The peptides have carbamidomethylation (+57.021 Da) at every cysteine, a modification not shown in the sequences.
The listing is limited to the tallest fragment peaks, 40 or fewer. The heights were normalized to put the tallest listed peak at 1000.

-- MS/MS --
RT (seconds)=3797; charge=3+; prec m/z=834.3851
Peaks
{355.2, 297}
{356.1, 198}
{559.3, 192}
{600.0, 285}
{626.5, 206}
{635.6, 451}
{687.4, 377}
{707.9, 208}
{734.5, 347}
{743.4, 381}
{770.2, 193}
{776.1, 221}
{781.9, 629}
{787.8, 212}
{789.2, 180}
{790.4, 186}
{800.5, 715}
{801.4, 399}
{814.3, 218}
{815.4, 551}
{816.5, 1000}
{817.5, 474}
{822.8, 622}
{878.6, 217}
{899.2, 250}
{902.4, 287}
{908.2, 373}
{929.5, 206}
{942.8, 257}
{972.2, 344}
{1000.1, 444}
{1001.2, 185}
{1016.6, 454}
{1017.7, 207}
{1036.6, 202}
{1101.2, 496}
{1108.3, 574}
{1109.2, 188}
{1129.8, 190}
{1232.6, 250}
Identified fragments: 559.3 [y5]; 687.4 [y6]; 929.5 [y8]; 1016.6 [y9]; 1232.6 [y11]; 878.6 [y17²⁺]; 942.8 [y18²⁺]; 1000.1 [y19²⁺]; 1108.3 [y21²⁺]; 781.9 [y22³⁺]; 815.4 [y23³⁺]; 902.4 [b8]; 600.0 [b12²⁺]; 635.6 [b13²⁺]; 743.4 [b15²⁺]; 908.2 [b18²⁺]; 972.2 [b19²⁺]; 1036.6 [b20²⁺]; 1101.2 [b21²⁺]; 1129.8 [b22²⁺]; 626.5 [b13-H2O²⁺]; 734.5 [b15-H2O²⁺]; 800.5 [y7 or y16²⁺]; 1017.7 [y9+i]
ID: GTQSEDQRPAGAASESELQEEGPK
Probability: 99%
Other possibilities: none found
Modifications: none
Calculated mass: 2500.1314 Da
Precursor error: +0.8 ppm
Intensity explained: 63%
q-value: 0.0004
Taxon: Homo sapiens
Residues the ladder does not order: S4-E5, P9-A12, S14-E15, E17-L18, P23-K24

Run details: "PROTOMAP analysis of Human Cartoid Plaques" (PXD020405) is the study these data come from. Species sampled: Homo sapiens. Conditions of this sample: material: carotid atherosclerotic plaque tissue; clinical group: carotid atherosclerosis; method: SDS-PAGE in-gel tryptic digest, label-free LC-MS/MS; fraction: gel band 10. Cleavage enzyme: trypsin. Precursors were fragmented using CID. Expect fragment mass errors of up to 0.5 m/z.